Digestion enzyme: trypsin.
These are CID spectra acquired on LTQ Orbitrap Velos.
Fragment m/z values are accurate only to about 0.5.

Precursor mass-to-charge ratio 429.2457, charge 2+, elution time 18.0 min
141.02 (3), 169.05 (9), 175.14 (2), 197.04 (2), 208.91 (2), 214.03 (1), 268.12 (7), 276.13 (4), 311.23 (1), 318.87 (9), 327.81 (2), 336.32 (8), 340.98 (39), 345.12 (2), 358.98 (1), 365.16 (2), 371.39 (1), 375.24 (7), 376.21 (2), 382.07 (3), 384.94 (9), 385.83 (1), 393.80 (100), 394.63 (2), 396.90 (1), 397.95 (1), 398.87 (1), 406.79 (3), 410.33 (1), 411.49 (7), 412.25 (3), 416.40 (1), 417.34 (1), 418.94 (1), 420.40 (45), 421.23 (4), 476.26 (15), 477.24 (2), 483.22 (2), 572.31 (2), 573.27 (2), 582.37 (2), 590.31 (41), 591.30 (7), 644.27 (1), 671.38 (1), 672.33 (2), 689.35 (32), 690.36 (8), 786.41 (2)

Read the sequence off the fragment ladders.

The precursor at m/z 429.2457, charge 2+, has a neutral mass of 856.477 Da.

The y series is read from the C-terminus and starts from water plus a proton (19.018):
y2 276.13: +257.11 = a gap that may be A + W, or E + K/Q, or R + T (this step gives no order)
y3 375.24: +99.11 = V
y4 476.26: +101.02 = T
y5 590.31: +114.05 = N
y6 689.35: +99.04 = V
y7 786.41: +97.06 = P
Remainder from the last y ion to MH+: 71.07 = A

b ladder (N-terminus first), start = proton (1.007):
b2 169.05: +168.04 = a gap that may be A + P (this step gives no order)
b3 268.12: +99.07 = V
b4 382.07: +113.95 = N

These singly charged ions give only part of the sequence: APVNTV[257.11].

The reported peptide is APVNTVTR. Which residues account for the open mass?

257.11 Da is TR, whose residues add up to 257.149.
The peptide's calculated mass is 856.477 Da.

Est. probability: 0.99
Fragment ions:
* 393.80 = y7++
* 420.40 = precursor-H2O++
* 590.31 = y5
* 689.35 = y6
* 476.26 = y4
* 384.94 = y7-H2O++
* 169.05 = b2
* 336.32 = y6-H2O++
* 690.36 = y6 iso1
* 375.24 = y3
* 591.30 = y5 iso1
* 268.12 = b3
* 276.13 = y2
* 382.07 = b4
* 141.02 = a2
* 572.31 = y5-H2O
* 477.24 = y4 iso1
* 345.12 = y6++
* 786.41 = y7
* 376.21 = y3 iso1